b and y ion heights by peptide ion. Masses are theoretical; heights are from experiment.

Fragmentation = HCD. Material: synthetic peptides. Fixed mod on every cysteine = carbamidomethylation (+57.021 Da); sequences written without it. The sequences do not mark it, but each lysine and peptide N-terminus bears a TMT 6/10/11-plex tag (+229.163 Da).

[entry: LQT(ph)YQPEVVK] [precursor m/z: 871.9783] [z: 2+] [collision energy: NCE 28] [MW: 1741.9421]
质荷比,相对强度,归属
1367.681,40,b9+
1272.644,30,y8+
1268.613,20,b8+
1169.544,20,b7+
1091.630,360,y7+
943.449,350,b5+
928.567,190,y6+
800.508,999,y5+
703.455,30,y4+
652.327,30,b3+
574.413,170,y3+
475.344,220,y2+
471.313,330,b2+
376.276,480,y1+
343.254,300,b1+

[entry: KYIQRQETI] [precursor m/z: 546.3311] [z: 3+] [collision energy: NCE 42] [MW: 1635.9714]
质荷比,相对强度,归属
1050.558,241,y8+
991.634,57,b4+
887.495,149,y7+
863.576,34,b3+
774.410,264,y6+
750.491,69,b2+
702.922,92,b7++
646.352,138,y5+
638.401,34,b6++
587.428,92,b1+
574.371,643,b5++
496.321,999,b4++
432.291,999,b3++
375.749,700,b2++
294.218,471,b1++
233.150,402,y2+
132.102,333,y1+

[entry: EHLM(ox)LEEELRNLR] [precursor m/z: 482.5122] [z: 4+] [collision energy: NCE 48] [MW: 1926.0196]
质荷比,相对强度,归属
998.518,20,b6+
869.475,20,b5+
756.391,10,b4+
609.356,60,b3+
586.325,50,y9++
529.783,40,y8++
499.763,10,b6++
496.272,719,b2+
465.262,80,y7++
435.241,20,b5++
402.246,150,y3+
400.741,50,y6++
378.699,110,b4++
359.213,999,b1+
336.219,250,y5++
305.182,100,b3++
288.203,80,y2+
279.677,20,y4++
248.639,170,b2++
175.119,350,y1+